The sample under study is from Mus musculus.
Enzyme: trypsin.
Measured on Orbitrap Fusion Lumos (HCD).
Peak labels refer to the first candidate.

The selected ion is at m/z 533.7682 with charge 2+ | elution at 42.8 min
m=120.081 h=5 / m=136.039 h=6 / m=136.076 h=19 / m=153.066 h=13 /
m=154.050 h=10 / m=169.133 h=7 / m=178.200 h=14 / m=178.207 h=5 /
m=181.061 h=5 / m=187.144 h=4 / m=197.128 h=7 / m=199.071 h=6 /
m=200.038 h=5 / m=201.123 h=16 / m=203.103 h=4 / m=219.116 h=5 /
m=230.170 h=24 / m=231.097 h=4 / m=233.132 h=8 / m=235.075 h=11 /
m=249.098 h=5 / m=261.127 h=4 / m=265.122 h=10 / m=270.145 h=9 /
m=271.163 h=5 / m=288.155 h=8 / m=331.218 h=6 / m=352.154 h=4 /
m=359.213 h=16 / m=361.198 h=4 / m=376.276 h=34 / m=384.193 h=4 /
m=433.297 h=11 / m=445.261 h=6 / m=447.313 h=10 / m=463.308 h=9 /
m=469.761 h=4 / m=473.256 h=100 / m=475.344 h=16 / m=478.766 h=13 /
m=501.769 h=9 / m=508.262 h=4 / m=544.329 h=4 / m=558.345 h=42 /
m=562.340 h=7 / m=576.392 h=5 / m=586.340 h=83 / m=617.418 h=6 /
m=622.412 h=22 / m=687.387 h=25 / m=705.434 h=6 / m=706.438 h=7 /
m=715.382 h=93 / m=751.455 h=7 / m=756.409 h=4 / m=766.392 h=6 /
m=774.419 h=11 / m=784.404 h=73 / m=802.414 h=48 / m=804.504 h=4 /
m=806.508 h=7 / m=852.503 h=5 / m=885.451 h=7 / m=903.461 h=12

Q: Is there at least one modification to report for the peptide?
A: Yes, record a TMT 6/10/11-plex tag on the N-terminus and oxidation on M6.

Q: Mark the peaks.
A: y2 265.122 | y3 352.154 | b1 359.213 | b2 473.256 | b3 586.340 | b4 715.382 | b5 802.414 | y2-CH4SO 201.123 | y3-CH4SO 288.155 | b5-H2O 784.404 | b6-CH4SO 885.451 | a1 331.218 | a2 445.261 | a3 558.345 | a4 687.387 | a5 774.419 | precursor-CH4SO²⁺ 501.769 | internal-SM[+15.9949] 235.075 | intact tag 230.170

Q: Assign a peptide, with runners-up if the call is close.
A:
1) [+229.1629]-ENLESM[+15.9949]V - 0.98